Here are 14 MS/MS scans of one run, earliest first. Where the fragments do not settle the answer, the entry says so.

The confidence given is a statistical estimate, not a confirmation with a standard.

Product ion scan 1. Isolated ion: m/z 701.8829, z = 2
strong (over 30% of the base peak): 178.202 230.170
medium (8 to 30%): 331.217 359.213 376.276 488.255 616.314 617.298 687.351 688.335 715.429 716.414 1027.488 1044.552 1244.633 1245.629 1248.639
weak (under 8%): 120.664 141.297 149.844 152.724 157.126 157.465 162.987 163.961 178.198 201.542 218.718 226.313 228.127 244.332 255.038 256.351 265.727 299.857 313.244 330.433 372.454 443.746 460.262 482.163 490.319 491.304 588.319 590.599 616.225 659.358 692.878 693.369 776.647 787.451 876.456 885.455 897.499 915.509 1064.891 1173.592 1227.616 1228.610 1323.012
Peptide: (+229.16)-EEQAPQN(+0.98)K(+229.16)
ID confidence: 0.75
Alternative assignments: (+229.16)-EEQAPQ(+0.98)NK(+229.16) 0.25
Positional isomers that this scan does not fully resolve.
Peaks accounted for under the best match:
230.170 → intact tag
331.217 → a1+
359.213 → b1+
376.276 → y1+
460.262 → a2+
488.255 → b2+
491.304 → y2+
588.319 → a3+
616.314 → b3+
659.358 → a4+
687.351 → b4+
692.878 → precursor-H2O++
693.369 → precursor-NH3++
716.414 → y4+
787.451 → y5+
915.509 → y6+
1027.488 → b7+
1044.552 → y7+

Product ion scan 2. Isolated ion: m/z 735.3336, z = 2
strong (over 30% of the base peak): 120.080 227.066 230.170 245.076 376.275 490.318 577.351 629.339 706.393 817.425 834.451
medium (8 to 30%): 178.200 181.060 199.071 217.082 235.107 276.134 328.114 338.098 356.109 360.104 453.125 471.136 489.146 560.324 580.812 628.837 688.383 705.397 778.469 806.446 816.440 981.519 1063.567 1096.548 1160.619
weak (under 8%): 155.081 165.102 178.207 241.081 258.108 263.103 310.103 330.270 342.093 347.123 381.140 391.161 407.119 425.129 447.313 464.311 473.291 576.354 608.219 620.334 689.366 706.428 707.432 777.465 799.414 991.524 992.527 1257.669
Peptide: EDEDFQESNK(+229.16)
ID confidence: 0.99
Elemental formula: C58[13C]4H93N14[15N]O26
Explained intensity: 68%
Residues whose order the peaks leave open: E1-D2
Peaks accounted for:
120.080 → immonium F
217.082 → a2+
227.066 → b2-H2O+
230.170 → intact tag
235.107 → int. DF-CO
245.076 → b2+
258.108 → int. QE
263.103 → int. DF
276.134 → int. FQ
342.093 → int. DED-H2O
356.109 → b3-H2O+
360.104 → int. DED
376.275 → y1+
391.161 → int. DFQ
471.136 → b4-H2O+
473.291 → y2-NH3+
489.146 → b4+
490.318 → y2+
560.324 → y3-NH3+
577.351 → y3+
688.383 → y4-H2O+
689.366 → y4-NH3+
706.393 → y4+
816.440 → y5-H2O+
817.425 → y5-NH3+
834.451 → y5+
981.519 → y6+
1096.548 → y7+

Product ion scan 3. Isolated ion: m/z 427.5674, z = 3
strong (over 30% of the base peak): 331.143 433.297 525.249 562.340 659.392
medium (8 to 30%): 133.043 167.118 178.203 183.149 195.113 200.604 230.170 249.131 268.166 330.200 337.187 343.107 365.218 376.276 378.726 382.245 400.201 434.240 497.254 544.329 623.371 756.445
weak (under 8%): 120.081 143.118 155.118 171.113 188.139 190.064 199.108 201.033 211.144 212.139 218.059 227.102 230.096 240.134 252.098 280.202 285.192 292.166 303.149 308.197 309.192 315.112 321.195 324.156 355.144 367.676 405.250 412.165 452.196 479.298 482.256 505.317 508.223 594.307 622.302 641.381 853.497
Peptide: LGC(+57.02)PPPPEGK(+229.16)
ID confidence: 0.99
Elemental formula: C54[13C]4H94N13[15N]O16S
Explained intensity: 74%
Residues whose order the peaks leave open: L1-G2
Peaks accounted for:
133.043 → immonium C(cam)
143.118 → a2+
167.118 → int. PP-CO
171.113 → b2+
190.064 → int. GC(+57.02)-CO
195.113 → int. PP
199.108 → int. PE-CO
218.059 → int. GC(+57.02)
227.102 → int. PE
230.170 → intact tag
292.166 → int. PPP
303.149 → a3+
315.112 → int. GC(+57.02)P
321.195 → y4-H2O++
324.156 → int. PPE
330.200 → y4++
331.143 → b3+
355.144 → int. C(+57.02)PP
376.276 → y1+
378.726 → y5++
412.165 → int. GC(+57.02)PP
433.297 → y2+
452.196 → int. C(+57.02)PPP
497.254 → a5+
525.249 → b5+
544.329 → y3-H2O+
562.340 → y3+
594.307 → a6+
622.302 → b6+
641.381 → y4-H2O+
659.392 → y4+
756.445 → y5+
853.497 → y6+

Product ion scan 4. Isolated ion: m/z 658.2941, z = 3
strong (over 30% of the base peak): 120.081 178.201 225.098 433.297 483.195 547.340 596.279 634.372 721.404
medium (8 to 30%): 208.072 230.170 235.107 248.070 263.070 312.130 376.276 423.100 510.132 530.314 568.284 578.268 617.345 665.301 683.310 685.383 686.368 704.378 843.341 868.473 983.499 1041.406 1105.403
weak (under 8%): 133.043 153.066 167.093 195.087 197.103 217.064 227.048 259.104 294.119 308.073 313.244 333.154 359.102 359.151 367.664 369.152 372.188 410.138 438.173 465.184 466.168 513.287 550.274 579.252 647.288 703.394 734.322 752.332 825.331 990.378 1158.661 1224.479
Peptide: SHSGNISC(+57.02)M(+15.99)DFSSNGK(+229.16)
ID confidence: 0.99
Elemental formula: C76[13C]4H126N23[15N]O30S2
Explained intensity: 85%
Residues whose order the peaks leave open: S1-H2
Peaks accounted for:
120.081 → immonium F
133.043 → immonium C(cam)
197.103 → a2+
225.098 → b2+
230.170 → intact tag
235.107 → int. FS
248.070 → int. SC(+57.02)
259.104 → int. SGN
263.070 → int. M(+15.99)D
294.119 → b3-H2O+
308.073 → int. C(+57.02)M(+15.99)
312.130 → b3+
333.154 → b7-H2O++
369.152 → b4+
372.188 → int. SGNI
376.276 → y1+
410.138 → int. M(+15.99)DF
423.100 → int. C(+57.02)M(+15.99)D
433.297 → y2+
465.184 → b5-H2O+
466.168 → b5-NH3+
483.195 → b5+
510.132 → int. SC(+57.02)M(+15.99)D
530.314 → y3-NH3+
547.340 → y3+
568.284 → a6+
578.268 → b6-H2O+
579.252 → b6-NH3+
596.279 → b6+
617.345 → y4-NH3+
634.372 → y4+
665.301 → b7-H2O+
683.310 → b7+
703.394 → y5-H2O+
704.378 → y5-NH3+
721.404 → y5+
825.331 → b8-H2O+
843.341 → b8+
868.473 → y6+
983.499 → y7+
990.378 → b9+
1041.406 → b10-CH4SO+
1105.403 → b10+

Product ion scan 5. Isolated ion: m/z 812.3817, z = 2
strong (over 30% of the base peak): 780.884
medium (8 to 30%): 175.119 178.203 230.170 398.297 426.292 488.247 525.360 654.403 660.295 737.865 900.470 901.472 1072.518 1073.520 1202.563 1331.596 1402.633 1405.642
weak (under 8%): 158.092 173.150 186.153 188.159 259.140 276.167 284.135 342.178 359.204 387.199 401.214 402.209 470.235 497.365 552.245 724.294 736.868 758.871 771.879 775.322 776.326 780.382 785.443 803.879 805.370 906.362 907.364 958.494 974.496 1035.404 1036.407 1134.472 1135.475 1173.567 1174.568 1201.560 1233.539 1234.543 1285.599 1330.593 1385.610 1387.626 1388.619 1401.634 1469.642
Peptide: (+229.16)-PVVEMDGDEM(+15.99)TR
ID confidence: 0.99
Elemental formula: C63[13C]4H111N16[15N]O25S2
Explained intensity: 40%
Residues whose order the peaks leave open: P1-V2, G7-D8
Peaks accounted for:
158.092 → y1-NH3+
175.119 → y1+
230.170 → intact tag
259.140 → y2-NH3+
276.167 → y2+
359.204 → y3-CH4SO+
398.297 → a2+
426.292 → b2+
488.247 → y4-CH4SO+
497.365 → a3+
525.360 → b3+
552.245 → y4+
654.403 → b4+
660.295 → y6-CH4SO+
724.294 → y6+
775.322 → y7-CH4SO+
780.382 → precursor-CH4SO++
785.443 → b5+
900.470 → b6+
906.362 → y8-CH4SO+
907.364 → y8-CH4SO+ isotope
1035.404 → y9-CH4SO+
1036.407 → y9-CH4SO+ isotope
1072.518 → b8+
1134.472 → y10-CH4SO+
1173.567 → a9+
1201.560 → b9+
1233.539 → y11-CH4SO+
1330.593 → b10-H2O+

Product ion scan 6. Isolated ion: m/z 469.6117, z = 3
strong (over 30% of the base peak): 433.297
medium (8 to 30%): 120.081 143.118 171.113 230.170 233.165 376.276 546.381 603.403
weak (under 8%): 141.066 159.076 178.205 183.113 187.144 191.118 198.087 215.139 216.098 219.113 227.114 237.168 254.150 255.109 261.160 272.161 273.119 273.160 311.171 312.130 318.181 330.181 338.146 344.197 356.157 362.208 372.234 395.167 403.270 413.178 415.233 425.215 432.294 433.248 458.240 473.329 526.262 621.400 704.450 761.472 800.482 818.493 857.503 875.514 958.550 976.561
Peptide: VAFITGGGTGLGK(+229.16)
ID confidence: 0.99
Elemental formula: C61[13C]4H108N15[15N]O18
Explained intensity: 85%
Residues whose order the peaks leave open: V1-A2
Peaks accounted for:
120.081 → immonium F
141.066 → int. TG-H2O
143.118 → a2+
159.076 → int. TG
171.113 → b2+
187.144 → int. IT-CO
191.118 → int. AF-CO
198.087 → int. TGG-H2O
215.139 → int. IT
216.098 → int. TGG
219.113 → int. AF
230.170 → intact tag
233.165 → int. FI-CO
254.150 → int. ITG-H2O
261.160 → int. FI
272.161 → int. ITG
273.119 → int. TGGG
318.181 → b3+
344.197 → int. FIT-H2O
362.208 → int. FIT
372.234 → y6-H2O++
376.276 → y1+
433.297 → y2+
546.381 → y3+
603.403 → y4+
704.450 → y5+
761.472 → y6+
800.482 → y7-H2O+
818.493 → y7+
857.503 → y8-H2O+
875.514 → y8+
958.550 → y9-H2O+
976.561 → y9+

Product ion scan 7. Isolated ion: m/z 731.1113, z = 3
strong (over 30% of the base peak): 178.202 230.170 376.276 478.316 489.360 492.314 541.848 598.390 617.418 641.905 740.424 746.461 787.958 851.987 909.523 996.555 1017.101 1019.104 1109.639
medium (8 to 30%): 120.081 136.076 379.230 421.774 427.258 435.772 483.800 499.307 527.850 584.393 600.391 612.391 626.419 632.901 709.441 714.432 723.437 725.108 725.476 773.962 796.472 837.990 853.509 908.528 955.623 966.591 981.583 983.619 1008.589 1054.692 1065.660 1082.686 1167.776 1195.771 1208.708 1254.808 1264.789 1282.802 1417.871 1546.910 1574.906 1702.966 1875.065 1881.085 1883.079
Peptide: (+229.16)-KRENILVLSYEQLK(+229.16)
ID confidence: 0.95
Elemental formula: C94[13C]8H173N23[15N]2O27
Explained intensity: 72%
Residues whose order the peaks leave open: K1-N4
Peaks accounted for:
136.076 → immonium Y
230.170 → intact tag
376.276 → y1+
379.230 → b4++
427.258 → b5-NH3++
435.772 → b5++
483.800 → b6-NH3++
489.360 → y2+
492.314 → b6++
541.848 → b7++
598.390 → b8++
600.391 → y3-NH3+
617.418 → y3+
632.901 → b9-H2O++
641.905 → b9++
714.432 → b10-H2O++
723.437 → b10++
725.108 → precursor-H2O+++
740.424 → b4-NH3+
746.461 → y4+
787.958 → b11++
851.987 → b12++
853.509 → b5-NH3+
908.528 → b13++
909.523 → y5+
955.623 → a6+
966.591 → b6-NH3+
983.619 → b6+
996.555 → y6+
1054.692 → a7+
1065.660 → b7-NH3+
1082.686 → b7+
1109.639 → y7+
1167.776 → a8+
1195.771 → b8+
1208.708 → y8+
1254.808 → a9+
1264.789 → b9-H2O+
1282.802 → b9+
1546.910 → a11+
1574.906 → b11+
1702.966 → b12+

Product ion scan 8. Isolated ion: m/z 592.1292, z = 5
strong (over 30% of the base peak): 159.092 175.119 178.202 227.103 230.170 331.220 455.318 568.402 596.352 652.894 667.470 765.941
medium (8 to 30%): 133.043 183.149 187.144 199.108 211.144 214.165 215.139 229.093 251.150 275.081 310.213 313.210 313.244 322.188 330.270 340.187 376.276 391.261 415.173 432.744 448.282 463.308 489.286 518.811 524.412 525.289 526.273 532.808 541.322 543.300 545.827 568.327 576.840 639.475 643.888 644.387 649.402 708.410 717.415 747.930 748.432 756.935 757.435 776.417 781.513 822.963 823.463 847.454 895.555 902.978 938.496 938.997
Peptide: K(+229.16)PLVNNWAC(+57.02)NPELTLIAHLPDRR
ID confidence: 0.99
Elemental formula: C129[13C]4H215N38[15N]O35S
Explained intensity: 88%
Residues whose order the peaks leave open: K1-P2, A17-L19, P20-D21
Peaks accounted for:
133.043 → immonium C(cam)
159.092 → immonium W
175.119 → y1+
183.149 → int. PL-CO
187.144 → int. LT-CO
199.108 → int. PE-CO
211.144 → int. PL
215.139 → int. LT
227.103 → int. PE
229.093 → int. NN
230.170 → intact tag
251.150 → int. HL
275.081 → int. C(+57.02)N
310.213 → int. PLV
313.210 → y2-H2O+
322.188 → int. IAH
330.270 → a1+
331.220 → y2+
340.187 → int. PEL
391.261 → b5++
415.173 → int. NNW
432.744 → y7++
448.282 → b6++
455.318 → b2+
489.286 → y8++
525.289 → y4-H2O+
526.273 → y4-NH3+
532.808 → b7-NH3++
541.322 → b7++
543.300 → y4+
545.827 → y9++
568.327 → b8-NH3++
568.402 → b3+
576.840 → b8++
596.352 → y10++
639.475 → a4+
643.888 → y11-H2O++
644.387 → y11-NH3++
652.894 → y11++
667.470 → b4+
708.410 → y12-H2O++
717.415 → y12++
756.935 → y13-H2O++
757.435 → y13-NH3++
765.941 → y13++
776.417 → y6-NH3+
781.513 → b5+
822.963 → y14++
823.463 → y14++ isotope
847.454 → y7-NH3+
895.555 → b6+
902.978 → y15++
938.496 → y16++
938.997 → y16++ isotope

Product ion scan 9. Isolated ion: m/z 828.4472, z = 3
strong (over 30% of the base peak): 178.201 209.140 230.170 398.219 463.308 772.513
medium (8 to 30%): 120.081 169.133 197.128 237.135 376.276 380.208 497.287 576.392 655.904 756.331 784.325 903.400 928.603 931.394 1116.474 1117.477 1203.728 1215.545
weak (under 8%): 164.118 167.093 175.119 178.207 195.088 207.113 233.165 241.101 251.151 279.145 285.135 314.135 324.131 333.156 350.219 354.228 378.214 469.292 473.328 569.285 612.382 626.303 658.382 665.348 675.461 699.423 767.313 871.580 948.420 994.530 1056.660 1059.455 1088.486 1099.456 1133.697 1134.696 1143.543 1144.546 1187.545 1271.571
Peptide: FLHVPDTFEGHFQGVPVISK(+229.16)
ID confidence: 0.99
Elemental formula: C115[13C]4H176N27[15N]O30
Explained intensity: 66%
Residues whose order the peaks leave open: F1-H3, P5-G10
Peaks accounted for:
120.081 → immonium F
167.093 → int. GH-CO
169.133 → int. VP-CO
195.088 → int. GH
197.128 → int. VP
209.140 → int. HV-CO
230.170 → intact tag
233.165 → a2+
237.135 → int. HV
251.151 → int. LH
285.135 → int. HF
314.135 → int. PDT
324.131 → int. EGH
333.156 → int. FQG
350.219 → int. LHV
376.276 → y1+
380.208 → b3-H2O+
398.219 → b3+
463.308 → y2+
469.292 → a4+
497.287 → b4+
576.392 → y3+
675.461 → y4+
772.513 → y5+
871.580 → y6+
928.603 → y7+
1056.660 → y8+
1143.543 → b10+
1144.546 → b10+ isotope
1203.728 → y9+

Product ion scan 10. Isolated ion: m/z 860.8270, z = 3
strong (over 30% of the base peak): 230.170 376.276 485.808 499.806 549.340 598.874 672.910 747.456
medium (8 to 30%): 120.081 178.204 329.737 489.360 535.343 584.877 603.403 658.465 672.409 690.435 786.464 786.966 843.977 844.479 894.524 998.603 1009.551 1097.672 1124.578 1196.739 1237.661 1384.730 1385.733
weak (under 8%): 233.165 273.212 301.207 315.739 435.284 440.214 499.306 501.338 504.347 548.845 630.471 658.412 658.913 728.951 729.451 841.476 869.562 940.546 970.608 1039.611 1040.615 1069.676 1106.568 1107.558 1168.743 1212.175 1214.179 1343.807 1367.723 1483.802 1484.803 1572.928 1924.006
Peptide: (+229.16)-AK(+229.16)PNEVVFLDDFGSNLK(+229.16)
ID confidence: 0.99
Elemental formula: C110[13C]12H193N24[15N]3O33
Explained intensity: 81%
Residues whose order the peaks leave open: P3-N4
Peaks accounted for:
120.081 → immonium F
230.170 → intact tag
273.212 → a1+
301.207 → b1+
329.737 → b2++
376.276 → y1+
435.284 → b4++
440.214 → int. PNEV
489.360 → y2+
499.806 → b5++
549.340 → b6++
598.874 → b7++
603.403 → y3+
630.471 → a2+
658.465 → b2+
672.409 → b8++
672.910 → b8++ isotope
690.435 → y4+
728.951 → b9++
729.451 → y5-H2O+
747.456 → y5+
786.464 → b10++
786.966 → b10++ isotope
843.977 → b11++
869.562 → b4+
894.524 → y6+
970.608 → a5+
998.603 → b5+
1009.551 → y7+
1069.676 → a6+
1097.672 → b6+
1106.568 → y8-H2O+
1107.558 → y8-NH3+
1124.578 → y8+
1168.743 → a7+
1196.739 → b7+
1237.661 → y9+
1343.807 → b8+
1384.730 → y10+
1385.733 → y10+ isotope
1483.802 → y11+
1484.803 → y11+ isotope

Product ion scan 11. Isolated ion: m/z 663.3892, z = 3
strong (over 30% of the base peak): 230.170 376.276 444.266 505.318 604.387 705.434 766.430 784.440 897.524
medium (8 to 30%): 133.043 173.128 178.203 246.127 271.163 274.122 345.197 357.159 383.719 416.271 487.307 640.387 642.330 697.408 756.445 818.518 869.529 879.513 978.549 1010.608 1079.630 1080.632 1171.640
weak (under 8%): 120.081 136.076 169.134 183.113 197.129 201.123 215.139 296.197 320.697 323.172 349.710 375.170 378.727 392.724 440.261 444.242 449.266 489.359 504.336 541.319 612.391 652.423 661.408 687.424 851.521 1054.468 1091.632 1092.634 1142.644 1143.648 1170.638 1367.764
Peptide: (+229.16)-DVPVGSIIC(+57.02)ITVEK(+229.16)
ID confidence: 0.99
Elemental formula: C83[13C]8H156N18[15N]2O26S
Explained intensity: 86%
Residues whose order the peaks leave open: none
Peaks accounted for:
133.043 → immonium C(cam)
169.134 → int. VP-CO
173.128 → int. SI-CO
183.113 → int. SI-H2O
197.129 → int. VP
201.123 → int. SI
215.139 → int. IT
230.170 → intact tag
246.127 → int. IC(+57.02)-CO
274.122 → int. IC(+57.02)
296.197 → int. VPV
345.197 → b1+
357.159 → int. C(+57.02)IT-H2O
375.170 → int. C(+57.02)IT
376.276 → y1+
416.271 → a2+
444.266 → b2+
487.307 → y2-H2O+
505.318 → y2+
541.319 → b3+
604.387 → y3+
612.391 → a4+
640.387 → b4+
687.424 → y4-H2O+
697.408 → b5+
705.434 → y4+
756.445 → a6+
766.430 → b6-H2O+
784.440 → b6+
818.518 → y5+
869.529 → a7+
879.513 → b7-H2O+
897.524 → b7+
978.549 → y6+
1010.608 → b8+
1091.632 → y7+
1092.634 → y7+ isotope
1142.644 → a9+
1170.638 → b9+
1171.640 → b9+ isotope

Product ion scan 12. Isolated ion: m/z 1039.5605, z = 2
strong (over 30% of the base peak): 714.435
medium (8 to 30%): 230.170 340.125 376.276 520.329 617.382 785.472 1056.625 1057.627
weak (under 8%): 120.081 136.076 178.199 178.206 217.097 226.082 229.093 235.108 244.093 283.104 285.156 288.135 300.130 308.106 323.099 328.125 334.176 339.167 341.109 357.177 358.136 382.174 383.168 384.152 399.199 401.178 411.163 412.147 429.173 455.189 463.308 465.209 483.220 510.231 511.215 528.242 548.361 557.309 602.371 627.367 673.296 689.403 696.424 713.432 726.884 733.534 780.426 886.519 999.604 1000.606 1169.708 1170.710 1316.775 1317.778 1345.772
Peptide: ENNAVYAFLGLTAPPGSK(+229.16)
ID confidence: 0.99
Elemental formula: C92[13C]4H149N22[15N]O28
Explained intensity: 87%
Residues whose order the peaks leave open: E1-N2, Y6-A7
Peaks accounted for:
120.081 → immonium F
136.076 → immonium Y
226.082 → b2-H2O+
229.093 → int. NN
230.170 → intact tag
235.108 → int. YA
244.093 → b2+
285.156 → int. NAV
300.130 → int. NNA
334.176 → int. AVY
339.167 → int. PPGS
340.125 → b3-H2O+
341.109 → b3-NH3+
358.136 → b3+
376.276 → y1+
382.174 → int. YAF
399.199 → int. NNAV
401.178 → a4+
411.163 → b4-H2O+
412.147 → b4-NH3+
429.173 → b4+
463.308 → y2+
510.231 → b5-H2O+
511.215 → b5-NH3+
520.329 → y3+
528.242 → b5+
617.382 → y4+
673.296 → b6-H2O+
696.424 → y5-H2O+
714.435 → y5+
785.472 → y6+
886.519 → y7+
999.604 → y8+
1000.606 → y8+ isotope
1056.625 → y9+
1057.627 → y9+ isotope
1169.708 → y10+
1170.710 → y10+ isotope
1316.775 → y11+
1317.778 → y11+ isotope

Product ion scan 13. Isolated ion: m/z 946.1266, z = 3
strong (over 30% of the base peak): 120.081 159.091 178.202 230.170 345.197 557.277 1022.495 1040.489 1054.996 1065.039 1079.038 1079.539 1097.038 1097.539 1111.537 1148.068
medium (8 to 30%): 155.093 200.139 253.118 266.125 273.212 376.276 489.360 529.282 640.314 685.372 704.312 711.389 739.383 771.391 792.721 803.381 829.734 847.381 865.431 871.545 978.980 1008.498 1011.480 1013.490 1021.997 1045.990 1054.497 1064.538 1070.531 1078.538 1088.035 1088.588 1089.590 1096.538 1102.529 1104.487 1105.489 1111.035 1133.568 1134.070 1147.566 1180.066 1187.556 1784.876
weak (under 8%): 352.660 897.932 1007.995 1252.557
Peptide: (+229.16)-DPDM(+15.99)VWDFWSLRPESLHQVSF
ID confidence: 0.75
Peaks accounted for:
120.081 → immonium F
159.091 → immonium W
230.170 → intact tag
253.118 → y2+
345.197 → b1+
529.282 → a3+
557.277 → b3+
640.314 → b4-CH4SO+
704.312 → b4+
739.383 → b5-CH4SO+
803.381 → b5+
1008.498 → y16-H2O++
1040.489 → b7-CH4SO+
1104.487 → b7+
1105.489 → b7+ isotope
1187.556 → b8-CH4SO+

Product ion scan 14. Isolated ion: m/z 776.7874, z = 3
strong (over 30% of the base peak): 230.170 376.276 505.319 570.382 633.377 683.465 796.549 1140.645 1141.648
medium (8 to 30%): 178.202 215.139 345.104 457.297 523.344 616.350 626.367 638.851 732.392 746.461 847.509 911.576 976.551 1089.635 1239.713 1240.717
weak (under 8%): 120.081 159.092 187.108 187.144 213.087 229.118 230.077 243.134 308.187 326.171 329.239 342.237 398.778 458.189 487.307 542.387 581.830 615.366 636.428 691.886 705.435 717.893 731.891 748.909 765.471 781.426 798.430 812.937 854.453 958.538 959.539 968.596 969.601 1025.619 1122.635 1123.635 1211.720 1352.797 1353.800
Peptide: (+229.16)-VQLLLN(+0.98)GGDVLETLQEK(+229.16)
ID confidence: 0.99
Elemental formula: C98[13C]8H180N22[15N]2O33
Explained intensity: 82%
Residues whose order the peaks leave open: none
Peaks accounted for:
187.144 → int. TL-CO
215.139 → int. TL
229.118 → int. LN(+0.98)
230.077 → int. N(+0.98)GG
230.170 → intact tag
243.134 → int. LE
308.187 → y3-H2O++
329.239 → b1+
345.104 → int. N(+0.98)GGD
376.276 → y1+
457.297 → b2+
487.307 → y2-H2O+
505.319 → y2+
542.387 → a3+
570.382 → b3+
615.366 → y3-H2O+
616.350 → y3-NH3+
633.377 → y3+
683.465 → b4+
746.461 → y4+
796.549 → b5+
847.509 → y5+
911.576 → b6+
958.538 → y6-H2O+
968.596 → b7+
969.601 → b7+ isotope
976.551 → y6+
1025.619 → b8+
1089.635 → y7+
1122.635 → b9-H2O+
1123.635 → b9-H2O+ isotope
1140.645 → b9+
1141.648 → b9+ isotope
1211.720 → a10+
1239.713 → b10+
1240.717 → b10+ isotope
1352.797 → b11+
1353.800 → b11+ isotope

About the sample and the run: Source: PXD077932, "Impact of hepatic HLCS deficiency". The origin of the sample is Mus musculus. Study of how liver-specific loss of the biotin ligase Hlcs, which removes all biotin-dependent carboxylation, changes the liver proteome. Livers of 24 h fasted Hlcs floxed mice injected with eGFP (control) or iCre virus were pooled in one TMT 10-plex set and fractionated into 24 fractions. Sample conditions: run type: fraction series; material: liver; genotype: Hlcs floxed; time: 24 h fasted; tmt mix: eGFP-injected control and iCre-injected Hlcs liver knockout; fraction: 8. Digestion was done with trypsin. Acquisition: HCD on Orbitrap Fusion Lumos.